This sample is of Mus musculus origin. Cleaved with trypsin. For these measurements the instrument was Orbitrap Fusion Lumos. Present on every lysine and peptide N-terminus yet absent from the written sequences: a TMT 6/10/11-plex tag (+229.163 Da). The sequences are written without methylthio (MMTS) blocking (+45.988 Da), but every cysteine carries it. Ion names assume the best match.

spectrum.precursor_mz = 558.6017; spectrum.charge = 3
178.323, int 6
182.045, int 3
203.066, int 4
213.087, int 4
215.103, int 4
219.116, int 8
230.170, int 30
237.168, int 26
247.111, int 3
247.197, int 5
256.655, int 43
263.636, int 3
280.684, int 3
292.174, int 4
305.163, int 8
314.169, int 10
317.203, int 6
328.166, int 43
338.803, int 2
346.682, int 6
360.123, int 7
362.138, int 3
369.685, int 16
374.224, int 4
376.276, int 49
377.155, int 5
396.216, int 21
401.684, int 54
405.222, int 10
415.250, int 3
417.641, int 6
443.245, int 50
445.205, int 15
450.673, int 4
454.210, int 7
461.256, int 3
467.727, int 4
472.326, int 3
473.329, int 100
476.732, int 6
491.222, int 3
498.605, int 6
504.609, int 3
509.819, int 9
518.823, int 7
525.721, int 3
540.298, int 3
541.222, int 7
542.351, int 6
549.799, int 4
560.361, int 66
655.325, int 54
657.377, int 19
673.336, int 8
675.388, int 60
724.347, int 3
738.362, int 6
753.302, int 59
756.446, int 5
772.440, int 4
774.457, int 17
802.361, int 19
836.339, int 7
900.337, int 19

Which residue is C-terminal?
It is lysine (K).

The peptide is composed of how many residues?
Residue count: 11.

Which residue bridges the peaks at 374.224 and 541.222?
Peak-to-peak difference 166.998; matches serine (S) with phosphorylation, residue mass 166.998.

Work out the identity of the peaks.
[(203.066, "int(DS)"), (213.087, "int(PD)"), (215.103, "int(VD)"), (219.116, "int(M[+15.9949]V-CO)"), (230.170, "intact tag"), (237.168, "y2 2+"), (247.111, "int(M[+15.9949]V)"), (280.684, "y3 2+"), (317.203, "b1"), (360.123, "int(PDM[+15.9949])"), (362.138, "int(DM[+15.9949]V)"), (374.224, "b2"), (376.276, "y1"), (443.245, "b3-H3PO4"), (473.329, "y2"), (540.298, "b4-H3PO4"), (541.222, "b3"), (542.351, "y3-H2O"), (560.361, "y3"), (655.325, "b5-H3PO4"), (657.377, "y4-H2O"), (675.388, "y4"), (753.302, "b5"), (756.446, "y5-H2O"), (774.457, "y5"), (802.361, "b6-H3PO4"), (836.339, "b6-CH4SO"), (900.337, "b6")]

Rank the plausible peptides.
SGS[+79.9663]PDM[+15.9949]VDSPK, 0.99

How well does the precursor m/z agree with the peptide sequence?
By calculation the m/z is 558.6001, which means an error of +2.8 ppm.

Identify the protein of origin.
Unconventional myosin-XVIIIa (Myo18a, A0A4Y5WWJ7), residues 209 to 219.

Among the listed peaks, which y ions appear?
y1, y2, y3, y4 and y5.

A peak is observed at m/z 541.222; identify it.
The signal at m/z 541.222 is annotated b3: the first 3 residues (SGS), charge 1+.